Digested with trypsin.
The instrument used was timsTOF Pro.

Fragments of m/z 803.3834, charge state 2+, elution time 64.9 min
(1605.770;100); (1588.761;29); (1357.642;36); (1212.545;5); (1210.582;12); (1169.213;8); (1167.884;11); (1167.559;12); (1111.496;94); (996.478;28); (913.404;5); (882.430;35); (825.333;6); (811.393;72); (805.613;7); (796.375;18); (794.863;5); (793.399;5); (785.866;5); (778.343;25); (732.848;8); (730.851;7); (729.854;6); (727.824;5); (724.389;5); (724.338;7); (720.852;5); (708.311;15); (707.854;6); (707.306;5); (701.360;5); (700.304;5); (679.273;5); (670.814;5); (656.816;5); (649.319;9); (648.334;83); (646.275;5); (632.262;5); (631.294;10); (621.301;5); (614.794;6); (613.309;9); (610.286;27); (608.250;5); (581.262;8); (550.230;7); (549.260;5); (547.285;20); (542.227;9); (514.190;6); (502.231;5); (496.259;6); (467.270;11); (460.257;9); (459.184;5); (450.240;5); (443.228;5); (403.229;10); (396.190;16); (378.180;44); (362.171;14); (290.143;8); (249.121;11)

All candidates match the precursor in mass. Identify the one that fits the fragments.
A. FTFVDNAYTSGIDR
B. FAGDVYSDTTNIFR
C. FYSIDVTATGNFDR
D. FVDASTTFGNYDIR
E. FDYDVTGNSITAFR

The answer is A.

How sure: confident
Identified fragments: 249.121 -> b2, 290.143 -> y2, 362.171 -> internal FVD, 378.180 -> b3-H2O, 396.190 -> b3, 403.229 -> y3, 443.228 -> y4-NH3, 460.257 -> y4, 547.285 -> y5, 610.286 -> b5, 631.294 -> y6-NH3, 648.334 -> y6, 670.814 -> y12-NH3^2+, 707.306 -> b6-NH3, 720.852 -> y13-H2O^2+, 724.338 -> b6, 729.854 -> y13^2+, 778.343 -> b7-NH3, 793.399 -> y7-H2O, 794.863 -> p-NH3^2+, 811.393 -> y7, 882.430 -> y8, 996.478 -> y9, 1111.496 -> y10, 1210.582 -> y11, 1357.642 -> y12